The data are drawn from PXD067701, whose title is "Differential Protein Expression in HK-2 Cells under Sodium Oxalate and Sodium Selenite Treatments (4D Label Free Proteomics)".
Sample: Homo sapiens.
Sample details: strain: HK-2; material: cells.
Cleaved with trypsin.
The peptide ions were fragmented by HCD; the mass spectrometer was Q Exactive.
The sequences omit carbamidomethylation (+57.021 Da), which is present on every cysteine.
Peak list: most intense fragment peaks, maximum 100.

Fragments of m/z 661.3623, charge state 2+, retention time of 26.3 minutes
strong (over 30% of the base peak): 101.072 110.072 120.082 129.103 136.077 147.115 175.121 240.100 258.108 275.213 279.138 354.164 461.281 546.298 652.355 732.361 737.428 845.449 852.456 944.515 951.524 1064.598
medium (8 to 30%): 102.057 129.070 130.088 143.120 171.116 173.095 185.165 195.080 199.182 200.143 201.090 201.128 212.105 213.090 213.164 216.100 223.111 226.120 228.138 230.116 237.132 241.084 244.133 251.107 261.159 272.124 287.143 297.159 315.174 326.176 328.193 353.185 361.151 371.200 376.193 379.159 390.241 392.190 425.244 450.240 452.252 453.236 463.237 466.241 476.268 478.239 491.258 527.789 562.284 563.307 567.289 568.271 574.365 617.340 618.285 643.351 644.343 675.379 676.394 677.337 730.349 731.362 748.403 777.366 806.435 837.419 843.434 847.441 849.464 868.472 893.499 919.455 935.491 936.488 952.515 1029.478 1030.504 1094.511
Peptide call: QEIVDYIADKK (99%)
Modified residues: none
Mass error: +13.2 ppm
Bond coverage: 9 of 10
Species: Homo sapiens
Annotation: a1+ at 101.07 | imm(E) at 102.06 | y1-H2O+ at 129.10 | y1-NH3+ at 130.09 | imm(Y) at 136.08 | y1+ at 147.12 | int. IV-CO at 185.17 | int. IV at 213.16 | a2+ at 230.12 | b2-H2O+ at 240.10 | b2-NH3+ at 241.08 | int. DK at 244.13 | b2+ at 258.11 | y2+ at 275.21 | int. IVD at 328.19 | b3-H2O+ at 353.19 | b3-NH3+ at 354.16 | b3+ at 371.20 | y3+ at 390.24 | b4-H2O+ at 452.25 | b4-NH3+ at 453.24 | y4+ at 461.28 | y8++ at 476.27 | int. IVDY at 491.26 | b5-H2O+ at 567.29 | b5-NH3+ at 568.27 | y5+ at 574.37 | precursor-H2O++ at 652.36 | b6-H2O+ at 730.35 | y6+ at 737.43 | b7-H2O+ at 843.43 | y7+ at 852.46 | y8+ at 951.52 | b9-NH3+ at 1030.50 | y9+ at 1064.60